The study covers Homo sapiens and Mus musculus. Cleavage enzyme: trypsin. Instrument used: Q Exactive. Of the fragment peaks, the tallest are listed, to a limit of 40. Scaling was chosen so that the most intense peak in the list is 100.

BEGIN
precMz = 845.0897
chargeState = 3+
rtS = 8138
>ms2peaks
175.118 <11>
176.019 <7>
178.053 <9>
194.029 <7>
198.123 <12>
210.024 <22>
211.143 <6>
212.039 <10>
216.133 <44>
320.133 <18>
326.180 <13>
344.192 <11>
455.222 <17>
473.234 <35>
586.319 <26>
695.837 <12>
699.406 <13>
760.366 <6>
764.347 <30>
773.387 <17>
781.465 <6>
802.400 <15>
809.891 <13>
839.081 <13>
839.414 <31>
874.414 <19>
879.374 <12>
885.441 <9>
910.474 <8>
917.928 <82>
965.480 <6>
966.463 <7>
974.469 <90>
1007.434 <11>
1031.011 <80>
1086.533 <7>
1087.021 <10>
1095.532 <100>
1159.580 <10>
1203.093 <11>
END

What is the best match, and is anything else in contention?
GASKEILSEVERNLQDAMQVC(cam)R - very strong

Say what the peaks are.
175.118 -> y1 | 198.123 -> SK-H2O internal | 216.133 -> SK internal | 326.180 -> b4-H2O | 344.192 -> b4 | 455.222 -> b5-H2O | 473.234 -> b5 | 586.319 -> b6 | 695.837 -> y11++ | 699.406 -> b7 | 760.366 -> y12++ | 764.347 -> y6 | 773.387 -> y19+++ | 802.400 -> y20+++ | 809.891 -> y13++ | 839.081 -> prec-H2O+++ | 839.414 -> prec-NH3+++ | 874.414 -> y14++ | 879.374 -> y7 | 885.441 -> b16++ | 917.928 -> y15++ | 974.469 -> y16++ | 1007.434 -> y8 | 1031.011 -> y17++ | 1086.533 -> y18-H2O++ | 1087.021 -> y18-NH3++ | 1095.532 -> y18++ | 1159.580 -> y19++ | 1203.093 -> y20++